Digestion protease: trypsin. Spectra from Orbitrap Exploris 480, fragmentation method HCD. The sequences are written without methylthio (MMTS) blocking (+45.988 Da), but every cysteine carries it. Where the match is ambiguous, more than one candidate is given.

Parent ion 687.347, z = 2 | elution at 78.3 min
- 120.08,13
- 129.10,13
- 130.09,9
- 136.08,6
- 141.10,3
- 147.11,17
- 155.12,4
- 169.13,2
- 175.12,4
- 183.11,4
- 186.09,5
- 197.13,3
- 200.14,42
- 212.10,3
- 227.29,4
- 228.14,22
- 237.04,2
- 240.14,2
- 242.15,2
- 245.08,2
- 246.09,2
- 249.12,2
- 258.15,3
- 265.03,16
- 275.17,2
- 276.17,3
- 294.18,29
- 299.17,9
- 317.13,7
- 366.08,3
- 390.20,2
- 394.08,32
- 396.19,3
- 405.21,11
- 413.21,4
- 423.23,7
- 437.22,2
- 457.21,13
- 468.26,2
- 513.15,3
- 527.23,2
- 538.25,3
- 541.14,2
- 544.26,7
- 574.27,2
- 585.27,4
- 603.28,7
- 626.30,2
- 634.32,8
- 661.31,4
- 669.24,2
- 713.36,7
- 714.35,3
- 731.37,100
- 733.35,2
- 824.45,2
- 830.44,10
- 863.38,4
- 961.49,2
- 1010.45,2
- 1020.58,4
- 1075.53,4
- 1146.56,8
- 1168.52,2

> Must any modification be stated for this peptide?
No reportable modification.

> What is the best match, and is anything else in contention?
NIANMVPPFDQK, 0.99

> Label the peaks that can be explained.
731.37 (y6); 200.14 (a2); 294.18 (internal-VPP); 228.14 (b2); 147.11 (y1); 129.10 (y1-H2O); 457.21 (internal-PPFD); 120.08 (immonium F); 830.44 (y7); 299.17 (b3); 130.09 (y1-NH3); 634.32 (y5); 1146.56 (y10); 713.36 (y6-H2O); 317.13 (internal-ANM); 544.26 (b5); 186.09 (internal-AN); 413.21 (b4); 585.27 (internal-PPFDQ); 1075.53 (y9); 714.35 (y6-NH3); 197.13 (internal-VP); 396.19 (b4-NH3); 258.15 (y2-NH3); 169.13 (internal-VP-CO); 527.23 (b5-NH3); 390.20 (y3); 961.49 (y8); 246.09 (internal-NM); 275.17 (y2); 626.30 (b6-NH3)

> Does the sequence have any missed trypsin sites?
There are none.

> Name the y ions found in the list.
y1, y2, y3, y5, y6, y7, y8, y9 and y10.

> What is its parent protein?
Beta carbonic anhydrase 4 (BCA4, Q94CE4), residues 132 to 143; it is shared, with other genes numbering 2.

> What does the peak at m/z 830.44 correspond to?
The ion y7 gives the peak at m/z 830.44; it corresponds to the last 7 residues (VPPFDQK), charge 1+.